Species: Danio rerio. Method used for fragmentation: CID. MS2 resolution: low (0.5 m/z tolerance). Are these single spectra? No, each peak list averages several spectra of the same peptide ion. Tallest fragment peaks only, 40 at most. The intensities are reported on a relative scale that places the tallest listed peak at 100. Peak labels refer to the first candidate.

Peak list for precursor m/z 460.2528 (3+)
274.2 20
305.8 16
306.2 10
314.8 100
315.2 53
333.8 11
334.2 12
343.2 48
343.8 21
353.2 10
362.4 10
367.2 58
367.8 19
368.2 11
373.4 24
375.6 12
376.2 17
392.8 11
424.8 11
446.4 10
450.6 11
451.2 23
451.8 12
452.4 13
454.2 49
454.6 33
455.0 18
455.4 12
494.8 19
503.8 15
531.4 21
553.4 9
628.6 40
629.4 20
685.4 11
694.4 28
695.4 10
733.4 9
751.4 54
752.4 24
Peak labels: 274.2: y(2), 373.4: y(3), 531.4: y(5), 628.6: y(6), 314.8: y(6)++, 685.4: y(7), 343.2: y(7)++, 392.8: y(8)++, 694.4: b(7), 751.4: b(8), 376.2: b(8)++, 424.8: b(9)++, 503.8: b(11)++, 553.4: b(12)++, 733.4: b(8)-H2O, 367.2: b(8)-H2O++, 494.8: b(11)-H2O++, 454.6: precursor-H2O+++, 629.4: y(6) isotope, 695.4: b(7) isotope, 752.4: b(8) isotope
Suggested sequence: TVHAGEVGPASVVR
Confidence: 0.90
Mods: none
Monoisotopic mass: 1377.7365 Da
Bonds covered: 6 of 13
Protein match: Adenosine deaminase (ada, Q6DG22)
Location: 211-224
Organism: Danio rerio